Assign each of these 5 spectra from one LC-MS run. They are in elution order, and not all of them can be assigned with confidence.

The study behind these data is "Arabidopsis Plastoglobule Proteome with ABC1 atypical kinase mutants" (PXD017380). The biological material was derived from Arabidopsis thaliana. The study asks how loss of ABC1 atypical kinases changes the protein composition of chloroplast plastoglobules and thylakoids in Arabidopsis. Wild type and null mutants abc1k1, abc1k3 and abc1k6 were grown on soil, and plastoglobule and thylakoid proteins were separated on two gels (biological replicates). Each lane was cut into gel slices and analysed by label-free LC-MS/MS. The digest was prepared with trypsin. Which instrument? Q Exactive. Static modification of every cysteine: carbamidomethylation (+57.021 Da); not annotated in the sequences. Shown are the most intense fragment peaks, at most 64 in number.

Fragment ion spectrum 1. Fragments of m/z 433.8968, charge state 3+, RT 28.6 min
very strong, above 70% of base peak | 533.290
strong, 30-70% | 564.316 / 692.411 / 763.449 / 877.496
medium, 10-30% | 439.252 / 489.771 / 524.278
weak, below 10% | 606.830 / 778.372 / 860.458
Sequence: SFSTNAKFEIR
Confidence: 0.99
Observed mass: 1298.669 Da
Annotation: 439.252: y7++ | 489.771: y8++ | 524.278: y9-H2O++ | 533.290: y9++ | 564.316: y4 | 606.830: y10++ | 692.411: y5 | 763.449: y6 | 860.458: y7-NH3 | 877.496: y7

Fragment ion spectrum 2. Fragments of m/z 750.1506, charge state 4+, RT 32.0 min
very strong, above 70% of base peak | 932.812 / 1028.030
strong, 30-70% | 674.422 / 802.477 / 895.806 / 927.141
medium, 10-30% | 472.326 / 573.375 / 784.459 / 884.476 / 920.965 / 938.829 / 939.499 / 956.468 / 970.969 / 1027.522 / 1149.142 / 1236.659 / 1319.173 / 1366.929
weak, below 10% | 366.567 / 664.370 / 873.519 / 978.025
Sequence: ALQNTCLK(me)TWGGRPENVNAAQTTLLAR
Confidence: 0.35
Observed mass: 2996.573 Da
Annotation: 472.326: y4 | 573.375: y5 | 674.422: y6 | 802.477: y7 | 873.519: y8 | 884.476: y17++ | 895.806: y24+++ | 920.965: b16++ | 1027.522: b18++

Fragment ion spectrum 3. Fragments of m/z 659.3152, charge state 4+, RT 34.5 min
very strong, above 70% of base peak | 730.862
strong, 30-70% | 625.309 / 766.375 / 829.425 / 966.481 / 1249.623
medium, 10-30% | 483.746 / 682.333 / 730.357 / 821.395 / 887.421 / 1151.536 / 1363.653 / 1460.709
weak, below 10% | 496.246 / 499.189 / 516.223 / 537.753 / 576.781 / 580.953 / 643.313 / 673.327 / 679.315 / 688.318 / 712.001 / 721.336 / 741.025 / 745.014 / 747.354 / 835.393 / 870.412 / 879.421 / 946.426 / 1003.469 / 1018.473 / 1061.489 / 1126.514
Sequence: none found
Observed mass: 2633.232 Da

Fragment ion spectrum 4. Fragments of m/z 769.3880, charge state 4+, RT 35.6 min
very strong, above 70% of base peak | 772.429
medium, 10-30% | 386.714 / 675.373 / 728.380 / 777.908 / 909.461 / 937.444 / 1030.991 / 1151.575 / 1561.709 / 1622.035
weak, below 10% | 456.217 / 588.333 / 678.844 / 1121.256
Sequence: IVFKN(deam)NAGYPHNVVFDEDEIPSGVDVAK
Confidence: 0.30
Close rivals: IVFKNN(deam)AGYPHNVVFDEDEIPSGVDVAK (confidence 0.30); IVFKNNAGYPHN(deam)VVFDEDEIPSGVDVAK (confidence 0.25)
The doubt is over which residue is modified.
Observed mass: 3073.523 Da
Annotation (best match): 386.714: y8++ | 588.333: y6 | 675.373: y7 | 678.844: b12++ | 728.380: b13++ | 772.429: y8 | 777.908: b14++ | 1030.991: b18++

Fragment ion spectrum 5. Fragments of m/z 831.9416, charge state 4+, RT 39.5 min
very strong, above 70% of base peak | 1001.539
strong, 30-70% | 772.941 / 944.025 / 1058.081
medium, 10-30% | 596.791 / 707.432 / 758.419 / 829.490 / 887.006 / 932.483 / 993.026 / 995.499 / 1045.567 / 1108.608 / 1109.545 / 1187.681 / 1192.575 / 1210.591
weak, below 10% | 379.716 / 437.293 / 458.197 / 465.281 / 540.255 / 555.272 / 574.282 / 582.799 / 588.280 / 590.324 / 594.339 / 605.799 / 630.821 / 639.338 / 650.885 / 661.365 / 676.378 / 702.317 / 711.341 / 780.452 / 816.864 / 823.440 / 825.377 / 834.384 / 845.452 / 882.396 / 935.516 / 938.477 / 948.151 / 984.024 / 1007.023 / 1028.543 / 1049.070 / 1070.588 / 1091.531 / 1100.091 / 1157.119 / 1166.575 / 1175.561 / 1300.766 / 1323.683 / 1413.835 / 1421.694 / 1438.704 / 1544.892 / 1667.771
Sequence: SLPVDSAN(deam)QNPVSEIDLELVTEAATWLRKK
Confidence: 0.25
Close rivals: SLPVDSANQN(deam)PVSEIDLELVTEAATWLRKK (confidence 0.25); SLPVDSANQ(deam)NPVSEIDLELVTEAATWLRKK (confidence 0.05)
Observed mass: 3323.737 Da
Annotation (best match): 772.941: y13++ | 829.490: y14++ | 887.006: y15++ | 938.477: y25+++ | 1544.892: y13 | 1667.771: b16